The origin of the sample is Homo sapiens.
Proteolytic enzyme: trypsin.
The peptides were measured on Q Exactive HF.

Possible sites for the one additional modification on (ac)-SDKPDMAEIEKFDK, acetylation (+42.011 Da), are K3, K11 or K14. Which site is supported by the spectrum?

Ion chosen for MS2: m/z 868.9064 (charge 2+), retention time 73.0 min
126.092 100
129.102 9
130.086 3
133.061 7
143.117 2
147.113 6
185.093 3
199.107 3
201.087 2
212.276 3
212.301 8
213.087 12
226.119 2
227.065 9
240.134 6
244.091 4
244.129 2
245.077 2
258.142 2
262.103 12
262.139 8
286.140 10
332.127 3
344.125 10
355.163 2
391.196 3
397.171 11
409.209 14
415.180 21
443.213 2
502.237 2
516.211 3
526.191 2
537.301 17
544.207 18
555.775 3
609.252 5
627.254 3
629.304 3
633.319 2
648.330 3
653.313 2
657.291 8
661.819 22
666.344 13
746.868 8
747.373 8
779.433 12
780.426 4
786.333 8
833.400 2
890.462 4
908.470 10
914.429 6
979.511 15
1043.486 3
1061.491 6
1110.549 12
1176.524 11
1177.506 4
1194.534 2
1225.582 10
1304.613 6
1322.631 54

(ac)-SDK(ac)PDMAEIEKFDK, modified at K3. Checked against b3 at 415.180, y11^2 at 661.819 and y11 at 1322.631: K3 fits, no fit for K11. For b3 at 415.180, y11^2 at 661.819 and y11 at 1322.631, K3 gives a match and placement on K14 gives none.

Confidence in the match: 99%
Peak labels:
imm(K(ac)-17)	126.092
y1-18	129.102
y1-17	130.086
imm(K(ac))	143.117
y1	147.113
int PD-28	185.093
int AE	201.087
int PD	213.087
b2-18	227.065
int EK-18	240.134
y2-18	244.129
b2	245.077
int EK	258.142
y2	262.139
int DK(ac)	286.140
int MAE	332.127
int PDM	344.125
y3-18	391.196
b3-18	397.171
y3	409.209
b3	415.180
int AEIE	443.213
y4	537.301
int PDMAE	544.207
y9^2	555.775
b5-18	609.252
b5	627.254
y5-18	648.330
y11-17^2	653.313
int PDMAEI	657.291
y11^2	661.819
y5	666.344
y12^2	746.868
y12^2 iso1	747.373
y6	779.433
y7-18	890.462
y7	908.470
y8	979.511
y9	1110.549
y10	1225.582
y11-18	1304.613
y11	1322.631